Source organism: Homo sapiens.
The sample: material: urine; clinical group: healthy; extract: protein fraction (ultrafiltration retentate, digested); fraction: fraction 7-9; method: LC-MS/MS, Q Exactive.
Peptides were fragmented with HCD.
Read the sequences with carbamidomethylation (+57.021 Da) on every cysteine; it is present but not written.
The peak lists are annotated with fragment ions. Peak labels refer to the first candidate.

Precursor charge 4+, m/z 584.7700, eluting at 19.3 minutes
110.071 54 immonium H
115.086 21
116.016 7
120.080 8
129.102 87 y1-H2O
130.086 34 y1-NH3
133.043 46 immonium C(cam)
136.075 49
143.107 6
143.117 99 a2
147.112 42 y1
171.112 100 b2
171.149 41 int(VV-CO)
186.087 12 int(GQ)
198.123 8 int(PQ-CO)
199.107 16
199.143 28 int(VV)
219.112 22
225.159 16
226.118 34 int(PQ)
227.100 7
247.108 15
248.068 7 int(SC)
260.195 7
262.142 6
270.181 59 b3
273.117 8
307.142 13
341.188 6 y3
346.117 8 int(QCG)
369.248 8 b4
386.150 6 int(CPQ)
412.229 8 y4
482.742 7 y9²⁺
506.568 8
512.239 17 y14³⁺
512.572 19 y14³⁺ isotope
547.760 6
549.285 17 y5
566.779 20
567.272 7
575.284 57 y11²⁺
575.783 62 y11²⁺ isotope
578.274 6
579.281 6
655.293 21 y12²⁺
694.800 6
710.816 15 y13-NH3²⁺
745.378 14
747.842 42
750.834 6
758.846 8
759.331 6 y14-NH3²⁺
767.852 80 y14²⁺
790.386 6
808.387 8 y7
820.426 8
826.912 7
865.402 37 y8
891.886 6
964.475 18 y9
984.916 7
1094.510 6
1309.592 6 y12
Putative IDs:
* AVVVADSCPQCGQVGCVHAGHK (99%)
Elemental formula: C95H154N32O31S3 | Error: -4.7 ppm | Share of listed intensity explained: 74% | Protein's organism: Homo sapiens